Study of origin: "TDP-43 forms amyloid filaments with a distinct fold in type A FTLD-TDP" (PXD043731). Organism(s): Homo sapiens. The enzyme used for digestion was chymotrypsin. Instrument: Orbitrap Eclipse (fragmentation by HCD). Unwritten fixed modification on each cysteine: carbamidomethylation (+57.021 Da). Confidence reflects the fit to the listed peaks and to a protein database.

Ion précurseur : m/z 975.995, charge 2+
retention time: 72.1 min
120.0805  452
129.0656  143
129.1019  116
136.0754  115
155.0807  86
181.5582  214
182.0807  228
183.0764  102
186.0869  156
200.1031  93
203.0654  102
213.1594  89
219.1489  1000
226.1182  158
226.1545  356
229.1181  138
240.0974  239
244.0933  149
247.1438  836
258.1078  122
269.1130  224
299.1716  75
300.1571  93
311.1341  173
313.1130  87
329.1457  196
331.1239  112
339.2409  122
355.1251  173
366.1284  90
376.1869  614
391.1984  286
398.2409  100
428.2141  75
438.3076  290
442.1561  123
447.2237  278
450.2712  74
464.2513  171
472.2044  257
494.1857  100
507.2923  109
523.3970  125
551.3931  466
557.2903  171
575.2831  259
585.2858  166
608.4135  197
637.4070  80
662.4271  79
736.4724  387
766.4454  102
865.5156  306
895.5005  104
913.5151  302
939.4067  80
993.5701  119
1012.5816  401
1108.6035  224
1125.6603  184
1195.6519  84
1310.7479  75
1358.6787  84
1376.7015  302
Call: FVEAQPKIVLGQEQDSY [confident, 99%]
Modifications: none
Molecular formula: C88H135N21O29
Monoisotopic mass: 1949.9735 Da
Cleavages seen: 10 of 16
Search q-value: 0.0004
Source protein: Serum amyloid P-component (APCS, P02743)
Residues: 143-159
Protein's organism: Homo sapiens
Peak annotations: 219.1489 is a2, 247.1438 is b2, 376.1869 is b3, 551.3931 is int(PKIVL), 120.0805 is imm. F, 1012.5816 is b9, 226.1545 is int(PK), 913.5151 is b8, 1376.7015 is y12, 438.3076 is int(PKIV), 447.2237 is b4, 575.2831 is b5, 240.0974 is int(QE-18), 182.0807 is y1, 269.1130 is y2, 608.4135 is int(PKIVLG), 329.1457 is int(EAQ), 1125.6603 is b10, 311.1341 is int(EAQ-18), 226.1182 is int(QP), 186.0869 is int(GQ), 244.0933 is int(QD), 229.1181 is int(VE), 339.2409 is int(PKI), 258.1078 is int(QE), 136.0754 is imm. Y, 331.1239 is int(QDS), 895.5005 is b8-18, 203.0654 is int(DS), 398.2409 is int(VLGQ), 494.1857 is y4-18, 300.1571 is int(VEA), 200.1031 is int(AQ), 366.1284 is y3-18, 213.1594 is int(IV), 313.1130 is int(QDS-18), 939.4067 is y8, 428.2141 is int(VEAQ), 1310.7479 is b12, 299.1716 is int(LGQ)